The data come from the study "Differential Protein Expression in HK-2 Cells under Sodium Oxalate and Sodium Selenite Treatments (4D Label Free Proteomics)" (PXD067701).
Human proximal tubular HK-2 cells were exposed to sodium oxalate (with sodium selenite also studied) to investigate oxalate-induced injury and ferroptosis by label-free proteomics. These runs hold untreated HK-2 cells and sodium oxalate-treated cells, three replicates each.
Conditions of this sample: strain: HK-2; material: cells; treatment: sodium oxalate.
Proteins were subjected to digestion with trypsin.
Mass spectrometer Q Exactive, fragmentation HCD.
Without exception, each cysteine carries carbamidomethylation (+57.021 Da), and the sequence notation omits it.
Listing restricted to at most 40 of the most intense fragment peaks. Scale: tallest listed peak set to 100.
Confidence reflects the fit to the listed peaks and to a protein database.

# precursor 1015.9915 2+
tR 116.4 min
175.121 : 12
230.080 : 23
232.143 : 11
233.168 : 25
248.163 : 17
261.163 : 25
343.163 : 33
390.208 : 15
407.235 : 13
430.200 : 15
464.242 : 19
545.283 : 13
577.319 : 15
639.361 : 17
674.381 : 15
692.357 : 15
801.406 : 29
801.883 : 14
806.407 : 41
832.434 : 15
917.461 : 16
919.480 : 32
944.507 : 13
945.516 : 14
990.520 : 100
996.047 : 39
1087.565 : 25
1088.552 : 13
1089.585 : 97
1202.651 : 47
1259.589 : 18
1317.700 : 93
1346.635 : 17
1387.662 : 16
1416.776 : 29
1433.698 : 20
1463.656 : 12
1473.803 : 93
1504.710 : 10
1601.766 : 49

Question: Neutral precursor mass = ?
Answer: 2029.968 Da, found by subtracting 1.00728 from the m/z and multiplying the difference by 2.

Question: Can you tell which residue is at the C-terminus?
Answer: Arginine, R.

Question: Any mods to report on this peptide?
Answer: Yes, the peptide bears deamidation on N10.

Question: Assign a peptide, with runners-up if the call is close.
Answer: NDLSPASSGN(deam)AVYDFFIGR
Assignment confidence: 95%

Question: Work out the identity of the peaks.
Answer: y1+ 175.121, y2+ 232.143, y5+ 639.361, y7+ 917.461, y9+ 1087.565, y11+ 1259.589, y12+ 1346.635, y13+ 1433.698, y14+ 1504.710, y15+ 1601.766, b2+ 230.080, b3+ 343.163, b4+ 430.200

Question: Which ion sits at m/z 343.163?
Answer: m/z 343.163 is due to b3+, that is, the first 3 residues (NDL), charge 1+.

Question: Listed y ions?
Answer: y1, y2, y5, y7, y9, y11, y12, y13, y14 and y15.

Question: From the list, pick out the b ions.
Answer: b2, b3 and b4.